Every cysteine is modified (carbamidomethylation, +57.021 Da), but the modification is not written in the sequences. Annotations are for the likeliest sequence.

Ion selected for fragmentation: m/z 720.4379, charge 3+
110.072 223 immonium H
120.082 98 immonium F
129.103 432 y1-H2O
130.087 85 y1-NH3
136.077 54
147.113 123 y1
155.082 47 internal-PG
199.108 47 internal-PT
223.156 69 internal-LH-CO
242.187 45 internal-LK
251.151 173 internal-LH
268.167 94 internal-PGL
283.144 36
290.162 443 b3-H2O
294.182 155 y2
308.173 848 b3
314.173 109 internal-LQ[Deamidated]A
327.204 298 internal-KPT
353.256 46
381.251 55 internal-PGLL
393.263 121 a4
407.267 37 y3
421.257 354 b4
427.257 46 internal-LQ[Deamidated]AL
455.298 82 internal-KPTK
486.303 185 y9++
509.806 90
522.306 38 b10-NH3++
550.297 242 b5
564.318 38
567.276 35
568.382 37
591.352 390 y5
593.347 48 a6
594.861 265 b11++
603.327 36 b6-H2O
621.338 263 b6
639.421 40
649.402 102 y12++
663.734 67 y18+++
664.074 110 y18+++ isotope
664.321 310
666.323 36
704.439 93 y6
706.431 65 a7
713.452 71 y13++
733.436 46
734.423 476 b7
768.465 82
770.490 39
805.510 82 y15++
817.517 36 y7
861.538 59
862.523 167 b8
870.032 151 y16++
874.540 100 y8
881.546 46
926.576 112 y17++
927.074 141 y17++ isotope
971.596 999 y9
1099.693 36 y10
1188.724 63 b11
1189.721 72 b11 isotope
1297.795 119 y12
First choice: GLHLQ[Deamidated]ALKPTKPGLLPSLFK
Certainty: 99%
Could also be: -
Mods: deamidation on Q5 | Elemental formula: C103H171N25O25 | Error: +1.9 ppm | Share of listed intensity explained: 90% | Bond coverage: 16 of 19 | Protein match: Protein Z-dependent protease inhibitor (SERPINA10, Q9UK55) | Position in protein: 127-146 | Measured neutral mass: 2158.292 Da

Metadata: In terms of species, the sample is from Homo sapiens. Proteolysis: trypsin. Spectra were acquired by HCD fragmentation.